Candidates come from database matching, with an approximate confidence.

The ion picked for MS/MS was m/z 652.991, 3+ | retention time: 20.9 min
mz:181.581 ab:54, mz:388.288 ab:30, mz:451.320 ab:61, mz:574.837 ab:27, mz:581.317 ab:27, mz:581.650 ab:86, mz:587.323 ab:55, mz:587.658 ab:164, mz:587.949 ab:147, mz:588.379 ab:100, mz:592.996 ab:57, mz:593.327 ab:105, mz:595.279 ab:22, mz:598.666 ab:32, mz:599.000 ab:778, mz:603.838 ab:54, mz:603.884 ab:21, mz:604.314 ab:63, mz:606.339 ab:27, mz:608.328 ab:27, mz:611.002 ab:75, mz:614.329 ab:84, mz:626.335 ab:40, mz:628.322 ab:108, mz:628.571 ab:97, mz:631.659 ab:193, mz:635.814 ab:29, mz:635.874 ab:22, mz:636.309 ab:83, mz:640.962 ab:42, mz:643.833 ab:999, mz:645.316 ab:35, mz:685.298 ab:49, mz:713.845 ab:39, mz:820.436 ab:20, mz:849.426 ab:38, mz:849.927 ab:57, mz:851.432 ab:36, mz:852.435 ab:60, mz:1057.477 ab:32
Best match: (+304.21)-VRHNS(+79.97)M(+15.99)EDHK(+304.21) (possible)
Fragment ions: {"631.66": "precursor-64^3+", "588.38": "y2", "636.31": "b8-98^2+", "451.32": "y1", "685.30": "b8^2+"}

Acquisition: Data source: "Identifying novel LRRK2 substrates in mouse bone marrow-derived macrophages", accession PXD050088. The origin of the sample is Mus musculus. The sample: material: bone marrow-derived macrophages. Enzyme used for proteolysis: trypsin. Precursors were fragmented using CID; instrument: Orbitrap Eclipse.